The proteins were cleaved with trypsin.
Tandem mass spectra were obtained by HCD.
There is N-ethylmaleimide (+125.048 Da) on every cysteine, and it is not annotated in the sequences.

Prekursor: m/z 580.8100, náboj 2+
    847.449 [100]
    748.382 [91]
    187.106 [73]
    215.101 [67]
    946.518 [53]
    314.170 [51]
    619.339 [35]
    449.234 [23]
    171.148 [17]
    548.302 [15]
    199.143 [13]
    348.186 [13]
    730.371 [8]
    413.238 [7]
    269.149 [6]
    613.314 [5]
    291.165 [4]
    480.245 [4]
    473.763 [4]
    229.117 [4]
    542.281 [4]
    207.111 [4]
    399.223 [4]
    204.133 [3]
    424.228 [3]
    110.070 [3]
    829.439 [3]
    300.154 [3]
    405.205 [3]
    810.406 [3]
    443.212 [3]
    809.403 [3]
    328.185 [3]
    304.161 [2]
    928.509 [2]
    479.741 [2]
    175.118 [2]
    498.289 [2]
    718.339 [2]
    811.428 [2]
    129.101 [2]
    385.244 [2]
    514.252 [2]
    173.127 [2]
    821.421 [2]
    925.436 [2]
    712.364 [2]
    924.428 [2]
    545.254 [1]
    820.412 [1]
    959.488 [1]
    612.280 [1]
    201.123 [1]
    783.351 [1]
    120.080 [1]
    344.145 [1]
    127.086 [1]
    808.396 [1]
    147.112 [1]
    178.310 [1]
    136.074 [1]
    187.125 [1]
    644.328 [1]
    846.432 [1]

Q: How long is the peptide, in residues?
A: Peptide length = 12 residues.

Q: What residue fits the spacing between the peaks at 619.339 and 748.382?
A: The observed gap, 129.043, agrees with the residue mass of glutamate (E), 129.043.

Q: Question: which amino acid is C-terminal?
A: Lysine [K].

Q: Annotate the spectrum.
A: 847.45: y9, 748.38: y8, 187.11: a2, 215.10: b2, 946.52: y10, 314.17: b3, 619.34: y7, 449.23: y5, 171.15: int VV-CO, 548.30: y6, 199.14: int VV, 348.19: y4, 730.37: y8-H2O, 413.24: b4, 613.31: b6, 291.17: y3, 473.76: y10^2, 229.12: int VE, 542.28: b5, 399.22: int VVEA, 204.13: y2, 424.23: y9^2, 829.44: y9-H2O, 300.15: int VEA, 328.19: int VVE, 928.51: y10-H2O, 129.10: y1-H2O, 385.24: a4, 173.13: int VT-CO, 201.12: int VT, 147.11: y1

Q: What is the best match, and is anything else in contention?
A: DVVVEAVTGSGK [secure, 99%]

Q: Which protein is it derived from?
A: ATP-dependent RNA helicase (Rt10032_c02g0899, A0A511K974, Rhodotorula toruloides), residues 55 to 66 (other genes whose proteins hold it: 3).

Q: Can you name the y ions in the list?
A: y1, y2, y3, y4, y5, y6, y7, y8, y9 and y10.

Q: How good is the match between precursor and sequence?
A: We calculate m/z 580.8115, so the error is -2.6 ppm.